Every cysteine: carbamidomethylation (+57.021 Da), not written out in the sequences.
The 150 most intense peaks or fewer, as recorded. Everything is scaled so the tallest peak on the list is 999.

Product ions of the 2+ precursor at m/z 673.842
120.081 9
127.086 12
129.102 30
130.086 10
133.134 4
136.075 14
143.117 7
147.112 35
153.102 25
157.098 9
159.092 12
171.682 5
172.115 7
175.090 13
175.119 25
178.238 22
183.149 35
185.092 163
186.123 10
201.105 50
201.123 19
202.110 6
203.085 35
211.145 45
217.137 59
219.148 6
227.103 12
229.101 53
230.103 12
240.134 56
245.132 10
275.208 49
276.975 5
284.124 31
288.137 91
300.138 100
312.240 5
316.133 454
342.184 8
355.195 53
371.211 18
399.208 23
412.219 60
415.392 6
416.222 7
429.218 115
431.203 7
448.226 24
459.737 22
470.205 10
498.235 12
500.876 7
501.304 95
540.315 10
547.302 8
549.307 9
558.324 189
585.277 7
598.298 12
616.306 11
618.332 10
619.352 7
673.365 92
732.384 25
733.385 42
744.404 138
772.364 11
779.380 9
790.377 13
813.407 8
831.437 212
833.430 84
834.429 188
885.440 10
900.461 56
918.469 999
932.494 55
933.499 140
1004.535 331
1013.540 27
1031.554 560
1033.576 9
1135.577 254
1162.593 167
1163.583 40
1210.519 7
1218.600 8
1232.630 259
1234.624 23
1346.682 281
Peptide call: (ac)-AAMISSWGPEKK [99%]
Mods: acetylation on the N-terminus; Molecular formula: C60H95N15O18S; Monoisotopic mass: 1345.6700 Da; Share of listed intensity explained: 64%; Cleavages seen: 9 of 11; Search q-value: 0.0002; Protein: Signal recognition particle 19 kDa protein (LOC113500673, A0A7E5WA30); Species: Trichoplusia ni; Measured neutral mass: 1345.669 Da
Explained peaks:
- 129.10: y1-H2O
- 130.09: y1-NH3
- 147.11: y1
- 157.10: a2
- 159.09: W immonium
- 175.09: int. AM-CO
- 185.09: b2
- 201.12: int. IS
- 203.09: int. AM
- 217.14: int. MI-CO
- 227.10: int. PE
- 245.13: int. MI
- 275.21: y2
- 284.12: int. GPE
- 288.14: a3
- 316.13: b3
- 355.20: int. PEK
- 412.22: int. GPEK
- 416.22: y7^2
- 429.22: b4
- 459.74: y8^2
- 470.21: int. WGPE
- 498.24: b5-H2O
- 501.30: y4
- 540.32: y5-H2O
- 558.32: y5
- 744.40: y6
- 831.44: y7
- 900.46: y8-H2O
- 918.47: y8
- 1013.54: y9-H2O
- 1031.55: y9
- 1162.59: y10
- 1346.68: precursor

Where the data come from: Organisms in this study: Spodoptera frugiperda and Trichoplusia ni. Sample conditions: strain: High Five; material: cells; extract: tryptic peptides, high pH reversed-phase prefractionated; method: MaxQuant Andromeda peak list, HCD FTMS. Digestion protease: trypsin. Charge deconvolution was applied to those fragments whose charge was readable.